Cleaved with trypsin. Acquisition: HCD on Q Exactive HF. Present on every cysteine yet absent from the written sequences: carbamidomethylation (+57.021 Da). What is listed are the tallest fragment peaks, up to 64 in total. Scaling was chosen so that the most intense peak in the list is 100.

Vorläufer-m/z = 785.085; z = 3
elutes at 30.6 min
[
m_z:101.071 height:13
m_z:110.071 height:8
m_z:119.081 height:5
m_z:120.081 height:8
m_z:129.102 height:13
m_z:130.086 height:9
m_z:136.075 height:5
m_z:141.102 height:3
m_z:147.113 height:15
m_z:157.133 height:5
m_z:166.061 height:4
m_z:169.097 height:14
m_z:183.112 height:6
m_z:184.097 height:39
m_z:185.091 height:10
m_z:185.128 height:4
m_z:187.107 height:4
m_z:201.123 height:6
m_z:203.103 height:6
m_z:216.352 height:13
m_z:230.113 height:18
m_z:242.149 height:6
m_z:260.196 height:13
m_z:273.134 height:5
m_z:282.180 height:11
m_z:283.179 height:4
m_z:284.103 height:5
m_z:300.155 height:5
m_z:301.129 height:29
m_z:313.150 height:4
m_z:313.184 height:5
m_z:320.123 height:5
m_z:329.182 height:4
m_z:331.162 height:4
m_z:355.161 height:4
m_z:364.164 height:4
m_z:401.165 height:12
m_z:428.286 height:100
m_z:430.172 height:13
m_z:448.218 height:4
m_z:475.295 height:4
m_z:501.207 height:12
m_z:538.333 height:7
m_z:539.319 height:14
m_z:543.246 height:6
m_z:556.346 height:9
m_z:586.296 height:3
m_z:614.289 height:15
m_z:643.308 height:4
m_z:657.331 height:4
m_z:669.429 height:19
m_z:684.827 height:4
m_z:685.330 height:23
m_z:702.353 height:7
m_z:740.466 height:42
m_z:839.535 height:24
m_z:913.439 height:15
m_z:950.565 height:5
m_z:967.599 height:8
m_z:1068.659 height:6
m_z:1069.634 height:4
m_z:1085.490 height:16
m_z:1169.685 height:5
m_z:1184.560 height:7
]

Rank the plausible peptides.
YHEALAK(succ)GDVTTQVALQPALK - very high

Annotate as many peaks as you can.
428.286 y4+, 740.466 y7+, 301.129 b2+, 839.535 y8+, 685.330 b6+, 669.429 y6+, 230.113 int(TQ), 1085.490 b9+, 614.289 b5+, 913.439 b7+, 147.113 y1+, 169.097 int(PA), 539.319 y5-NH3+, 260.196 y2+, 430.172 b3+, 129.102 y1-H2O+, 101.071 immonium Q, 401.165 int(K(succ)GD), 501.207 b4+, 282.180 int(PAL), 185.091 int(TT-H2O), 130.086 y1-NH3+, 556.346 y5+, 110.071 immonium H, 967.599 y9+, 1184.560 b10+, 543.246 b9++, 183.112 int(VT-H2O), 203.103 int(TT), 242.149 int(LQ), 201.123 int(VT), 136.075 immonium Y, 300.155 int(AK(succ)), 1169.685 y11+, 950.565 y9-NH3+, 157.133 int(AL-CO), 313.184 int(ALQ), 273.134 a2+, 643.308 b11++, 331.162 int(TTQ), 448.218 b7-H2O++, 313.150 int(TTQ-H2O), 657.331 a6+, 329.182 int(TQV), 185.128 int(AL), 684.827 b12-H2O++, 141.102 int(PA-CO), 586.296 a5+

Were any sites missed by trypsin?
No.